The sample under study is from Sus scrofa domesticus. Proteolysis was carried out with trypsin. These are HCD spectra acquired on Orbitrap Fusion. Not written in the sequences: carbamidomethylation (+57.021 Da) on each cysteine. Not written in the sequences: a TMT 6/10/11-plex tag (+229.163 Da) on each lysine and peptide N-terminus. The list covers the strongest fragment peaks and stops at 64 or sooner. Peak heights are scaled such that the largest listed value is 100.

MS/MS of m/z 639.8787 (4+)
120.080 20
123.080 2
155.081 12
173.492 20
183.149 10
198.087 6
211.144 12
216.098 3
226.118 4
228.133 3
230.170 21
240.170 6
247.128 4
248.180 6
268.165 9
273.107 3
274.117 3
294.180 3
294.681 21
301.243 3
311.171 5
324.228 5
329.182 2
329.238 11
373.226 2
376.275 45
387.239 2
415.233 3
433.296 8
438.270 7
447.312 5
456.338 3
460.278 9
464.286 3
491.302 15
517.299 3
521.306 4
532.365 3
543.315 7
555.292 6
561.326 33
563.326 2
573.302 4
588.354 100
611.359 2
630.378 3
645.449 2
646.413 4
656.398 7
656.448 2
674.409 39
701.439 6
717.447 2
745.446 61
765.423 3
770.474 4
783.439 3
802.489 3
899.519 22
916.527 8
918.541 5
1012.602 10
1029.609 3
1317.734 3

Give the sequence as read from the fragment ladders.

Charge 4+ and m/z 639.8787 put the neutral mass of the precursor at 2555.486 Da.

Series: y; read from: C-terminus; start: water plus a proton (19.018):
y1 376.275: +357.257 = K(+229.16)
y2 491.302: +115.027 = D
y3 588.354: +97.052 = P
y4 701.439: +113.085 = L/I
y5 802.489: +101.050 = T
y6 916.527: +114.038 = N
y7 1029.609: +113.082 = L/I
Going from the last y ion to the whole peptide (MH+): 1526.88 = an unassigned stretch

b series from the N-terminal end, starting value H+ (1.007):
b1 329.238: +328.231 = V with the terminal +229.16
b2 460.278: +131.040 = M
b3 561.326: +101.048 = T
b4 674.409: +113.083 = L/I
b5 745.446: +71.037 = A
b7 899.519: +154.073 = a mass that would fit G + P
b8 1012.602: +113.083 = L/I
b? 1317.734: +305.132 = an unassigned stretch

Given the precursor mass, the b ion at 1317.734 and the y ion at 1029.609 break bonds that are 210.16 apart: an unassigned stretch

The steps fix VMTLA(154.073 Da)L(305.132 Da)(210.16 Da)LNTLPDK, where a mass stands for residues that they leave open. Mass does not tell L from I, so L stands for either.

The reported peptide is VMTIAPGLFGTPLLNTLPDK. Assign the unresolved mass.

- PG: calculated 154.074, observed 154.073
- FGT: calculated 305.138, observed 305.132
- PL: calculated 210.137, observed 210.16
Total: 2555.480 Da calculated, 2555.486 Da from the precursor.

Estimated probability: 0.99
Peak labels: 120.080 = imm. F | 155.081 = int(PG) | 183.149 = int(PL-CO) | 198.087 = int(NT-H2O) | 211.144 = int(PL) | 216.098 = int(NT) | 226.118 = int(APG) | 228.133 = int(LN) | 230.170 = cleaved tag | 268.165 = int(PGL) | 294.681 = y3++ | 301.243 = a1+ | 311.171 = int(LNT-H2O) | 324.228 = int(PLL) | 329.182 = int(LNT) | 329.238 = b1+ | 376.275 = y1+ | 415.233 = int(PGLF) | 438.270 = int(PLLN) | 460.278 = b2+ | 491.302 = y2+ | 543.315 = b3-H2O+ | 561.326 = b3+ | 573.302 = int(PGLFGT) | 588.354 = y3+ | 646.413 = a4+ | 656.398 = b4-H2O+ | 674.409 = b4+ | 701.439 = y4+ | 717.447 = a5+ | 745.446 = b5+ | 802.489 = y5+ | 899.519 = b7+ | 916.527 = y6+ | 1012.602 = b8+ | 1029.609 = y7+ | 1317.734 = b11+